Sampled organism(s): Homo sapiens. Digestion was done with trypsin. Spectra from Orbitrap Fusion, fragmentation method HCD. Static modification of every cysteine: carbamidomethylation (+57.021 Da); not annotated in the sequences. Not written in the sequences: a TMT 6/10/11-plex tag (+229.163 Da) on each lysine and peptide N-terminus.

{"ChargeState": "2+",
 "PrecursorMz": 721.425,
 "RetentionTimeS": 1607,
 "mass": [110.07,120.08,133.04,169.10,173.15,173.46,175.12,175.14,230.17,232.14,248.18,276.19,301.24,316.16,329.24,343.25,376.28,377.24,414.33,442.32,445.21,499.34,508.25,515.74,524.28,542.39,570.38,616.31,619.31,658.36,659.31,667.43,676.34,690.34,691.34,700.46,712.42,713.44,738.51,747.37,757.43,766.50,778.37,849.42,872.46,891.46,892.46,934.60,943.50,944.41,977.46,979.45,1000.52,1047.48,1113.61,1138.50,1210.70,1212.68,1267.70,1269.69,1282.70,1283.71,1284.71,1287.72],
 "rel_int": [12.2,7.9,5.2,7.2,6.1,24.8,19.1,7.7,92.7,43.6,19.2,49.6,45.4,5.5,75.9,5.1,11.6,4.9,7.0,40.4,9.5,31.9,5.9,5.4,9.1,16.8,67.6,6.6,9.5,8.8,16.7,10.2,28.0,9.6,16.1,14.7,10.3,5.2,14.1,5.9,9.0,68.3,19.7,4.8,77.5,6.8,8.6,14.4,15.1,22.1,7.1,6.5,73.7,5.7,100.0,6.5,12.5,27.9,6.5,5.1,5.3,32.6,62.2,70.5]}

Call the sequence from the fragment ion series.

The precursor appears at m/z 721.425 with charge 2+; its neutral mass is 1440.835 Da.

From a start of water plus a proton (19.018), the y ions read from the C-terminal end:
y1 175.12: +156.10 = R
y2 232.14: +57.02 = G
y4 508.25: +276.11 = tentatively E + F, order unknown
y6 676.34: +168.09 = tentatively A + P, order unknown
y8 872.46: +196.12 = tentatively P + V, order unknown
y9 943.50: +71.04 = A
y10 1000.52: +57.02 = G
y11 1113.61: +113.09 = L/I
Mass difference, last y ion to MH+: 328.23 = V with the terminal +229.16

b series, N-terminal residue first, counted from a proton (1.007):
b1 329.24: +328.23 = V with the terminal +229.16
b2 442.32: +113.08 = L/I
b3 499.34: +57.02 = G
b4 570.38: +71.04 = A
b5 667.43: +97.05 = P
b6 766.50: +99.07 = V
b8 934.60: +168.10 = tentatively A + P, order unknown
b10 1210.70: +276.10 = tentatively E + F, order unknown
Remainder from the last b ion to MH+ minus water: 213.13 = tentatively G + R, order unknown

Combined: VLGAPV[gap 168.10][gap 276.10]GR. These steps give only the mass of each gap. I and L are not distinguished.

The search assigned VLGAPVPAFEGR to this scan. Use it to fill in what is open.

PA accounts for the 168.10 gap (calc. 168.090).
FE accounts for the 276.10 gap (calc. 276.111).
The whole peptide comes to 1440.829 Da, against 1440.835 measured.

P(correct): 99%
Identified fragments: imm. F 120.08, int. AP 169.10, y1 175.12, intact tag 230.17, y2 232.14, a1 301.24, int. PAF 316.16, b1 329.24, a2 414.33, b2 442.32, int. PAFE 445.21, b3 499.34, y4 508.25, a4 542.39, b4 570.38, y6-NH3 659.31, b5 667.43, y6 676.34, parent-H2O^2 712.42, a6 738.51, b6 766.50, y8 872.46, b8 934.60, y9 943.50, y10 1000.52, y11 1113.61, b10 1210.70